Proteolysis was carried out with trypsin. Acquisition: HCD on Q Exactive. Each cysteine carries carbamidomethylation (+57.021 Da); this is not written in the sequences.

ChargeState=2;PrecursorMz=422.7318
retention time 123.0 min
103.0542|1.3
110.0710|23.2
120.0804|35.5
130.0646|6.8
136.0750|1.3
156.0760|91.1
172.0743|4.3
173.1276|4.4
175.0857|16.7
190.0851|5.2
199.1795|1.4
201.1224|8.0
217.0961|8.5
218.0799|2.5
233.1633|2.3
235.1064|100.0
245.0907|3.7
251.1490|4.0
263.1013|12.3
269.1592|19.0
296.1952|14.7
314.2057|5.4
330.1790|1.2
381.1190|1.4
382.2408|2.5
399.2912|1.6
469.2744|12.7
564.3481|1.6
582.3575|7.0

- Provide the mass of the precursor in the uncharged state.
  The expression (m/z − 1.00728) × 2 evaluates to 843.449 Da.

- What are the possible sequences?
  DFLSLIH (highly likely, 95%)

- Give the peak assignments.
  imm(H) 110.0710
imm(F) 120.0804
y1 156.0760
int LS-28 173.1276
int LS 201.1224
a2 235.1064
b2-18 245.0907
y2-18 251.1490
b2 263.1013
y2 269.1592
int LSL-18 296.1952
int LSL 314.2057
y3 382.2408
y4 469.2744
y5-18 564.3481
y5 582.3575

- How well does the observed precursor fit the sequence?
  Error in ppm: 0.0 (calculated m/z 422.7318).

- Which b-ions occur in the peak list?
  b2.

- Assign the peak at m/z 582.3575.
  The peak at m/z 582.3575 belongs to y5, i.e. the last 5 residues (LSLIH), charge 1+.